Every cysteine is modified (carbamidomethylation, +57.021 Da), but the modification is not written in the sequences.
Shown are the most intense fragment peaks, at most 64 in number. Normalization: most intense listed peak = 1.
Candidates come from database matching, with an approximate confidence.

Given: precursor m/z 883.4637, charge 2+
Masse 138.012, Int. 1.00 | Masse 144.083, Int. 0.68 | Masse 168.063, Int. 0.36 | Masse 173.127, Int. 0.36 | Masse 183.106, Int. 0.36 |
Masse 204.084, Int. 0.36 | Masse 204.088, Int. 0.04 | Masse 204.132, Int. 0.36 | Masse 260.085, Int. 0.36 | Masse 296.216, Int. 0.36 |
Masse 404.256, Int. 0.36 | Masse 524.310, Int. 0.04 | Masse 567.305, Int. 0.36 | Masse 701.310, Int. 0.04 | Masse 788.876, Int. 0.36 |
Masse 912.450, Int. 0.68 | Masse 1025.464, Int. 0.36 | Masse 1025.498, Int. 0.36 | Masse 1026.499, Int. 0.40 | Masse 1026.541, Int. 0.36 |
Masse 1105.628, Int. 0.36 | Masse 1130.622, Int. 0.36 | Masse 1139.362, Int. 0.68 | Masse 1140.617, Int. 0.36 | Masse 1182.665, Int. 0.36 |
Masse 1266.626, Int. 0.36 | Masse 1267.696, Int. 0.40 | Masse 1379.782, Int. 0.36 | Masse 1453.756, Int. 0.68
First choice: LSLGEQILDETYSLGK, highly likely
Modified residues: none
Elemental formula: C78H128N18O28
Calculated monoisotopic mass: 1764.9145 Da
Bonds covered: 6 of 15
Observed mass: 1764.913 Da
Annotated peaks: a2 173.13 | b2-H2O 183.11 | y2 204.13 | y4 404.26 | y5 567.31 | y8 912.45 | y9 1025.50 | y9 isotope 1026.50 | y11 1266.63

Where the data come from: Organism(s): Vitis vinifera. Apoplastic fluid from vacuum-infiltrated leaves; proteins precipitated with ammonium acetate in methanol, separated by 1D gel into two fractions, in-gel trypsin digestion; nanoLC425 Eksigent coupled to a TripleTOF 6600, search against NCBI Vitis vinifera. The sample: material: leaf apoplastic fluid; extract: apoplastic proteins, methanol/ammonium acetate precipitated, in-gel trypsin digest. The protein sample was treated with trypsin for digestion. Measurements were performed with TripleTOF 6600 as the instrument.